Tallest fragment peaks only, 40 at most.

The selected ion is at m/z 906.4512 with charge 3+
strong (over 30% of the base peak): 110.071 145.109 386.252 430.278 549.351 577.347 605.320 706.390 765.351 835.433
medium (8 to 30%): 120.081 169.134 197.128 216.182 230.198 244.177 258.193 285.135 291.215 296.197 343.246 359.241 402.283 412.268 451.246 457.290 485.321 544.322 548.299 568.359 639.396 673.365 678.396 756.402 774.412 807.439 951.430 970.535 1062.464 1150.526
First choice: (itraq4)-VVNSETPVVVDFHAQWC(cam)GPC(cam)K(itraq4) 99%
Elemental formula: C115[13C]6H185N31[15N]2O34S2
Error: -1.0 ppm
Matched intensity: 50%
Source protein: Thioredoxin, mitochondrial (Txn2, P97493)
Protein positions: 74-94
Measured neutral mass: 2716.332 Da
Order not shown by the fragments: P7-V8, V9-H13, A14-Q15
Assigned peaks: 110.071 imm. H | 120.081 imm. F | 145.109 whole tag | 169.134 int(PV-CO) | 197.128 int(PV) | 216.182 a1+ | 244.177 b1+ | 285.135 int(FH) | 291.215 y1+ | 296.197 int(PVV) | 343.246 b2+ | 451.246 y2+ | 457.290 b3+ | 544.322 b4+ | 548.299 y3+ | 605.320 y4+ | 673.365 b5+ | 756.402 b6-H2O+ | 765.351 y5+ | 774.412 b6+ | 951.430 y6+ | 970.535 b8+ | 1062.464 y7-NH3+ | 1150.526 y8+

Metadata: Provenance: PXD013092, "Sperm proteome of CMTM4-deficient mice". Species of origin: Mus musculus. The sample: material: sperm; itraq mix: Cmtm4 knockout and wild type. Cleavage enzyme: trypsin. Which instrument? Q Exactive.